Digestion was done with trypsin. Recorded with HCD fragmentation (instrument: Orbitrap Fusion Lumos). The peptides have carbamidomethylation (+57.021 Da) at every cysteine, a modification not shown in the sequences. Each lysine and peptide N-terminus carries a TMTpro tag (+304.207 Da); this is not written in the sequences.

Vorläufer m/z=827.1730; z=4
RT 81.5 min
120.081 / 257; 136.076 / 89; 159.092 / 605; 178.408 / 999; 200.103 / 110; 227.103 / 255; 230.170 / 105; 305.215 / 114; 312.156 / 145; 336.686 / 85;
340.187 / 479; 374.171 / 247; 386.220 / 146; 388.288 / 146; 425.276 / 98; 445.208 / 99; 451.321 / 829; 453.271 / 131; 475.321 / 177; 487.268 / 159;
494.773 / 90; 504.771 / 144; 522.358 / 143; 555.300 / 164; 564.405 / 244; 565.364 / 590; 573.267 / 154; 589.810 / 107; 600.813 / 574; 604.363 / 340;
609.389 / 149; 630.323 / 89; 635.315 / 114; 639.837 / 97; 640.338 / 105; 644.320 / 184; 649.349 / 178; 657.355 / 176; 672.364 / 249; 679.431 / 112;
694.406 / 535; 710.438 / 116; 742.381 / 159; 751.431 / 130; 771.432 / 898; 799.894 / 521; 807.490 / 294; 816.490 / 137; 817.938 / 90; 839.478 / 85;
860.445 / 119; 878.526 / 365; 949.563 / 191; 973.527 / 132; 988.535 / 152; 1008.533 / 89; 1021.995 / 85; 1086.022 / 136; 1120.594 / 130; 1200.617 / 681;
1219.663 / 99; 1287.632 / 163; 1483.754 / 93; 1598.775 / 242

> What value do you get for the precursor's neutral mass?
3304.663 Da; that is (m/z − 1.00728) times 4.

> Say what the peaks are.
451.321,y1+
565.364,y2+
694.406,y3+
807.490,y4+
878.526,y5+
949.563,y6+
672.364,b3+
336.686,b3++
771.432,b4+
386.220,b4++
1287.632,b9+
644.320,b9++
1483.754,b11+
742.381,b11++
1598.775,b12+
799.894,b12++
1021.995,b16++
1086.022,b17++
504.771,b7-H2O++
555.300,b8-H2O++
635.315,b9-H2O++
200.103,internal AQ
312.156,internal PVD
374.171,internal PFE
445.208,internal PFEA
573.267,internal PFEAQ
120.081,Imm-F
159.092,Imm-W
305.215,tag ion

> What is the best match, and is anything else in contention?
HTEVPTGTCPVDPFEAQWAALENK
How sure: 99%

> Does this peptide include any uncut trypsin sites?
Count: 0.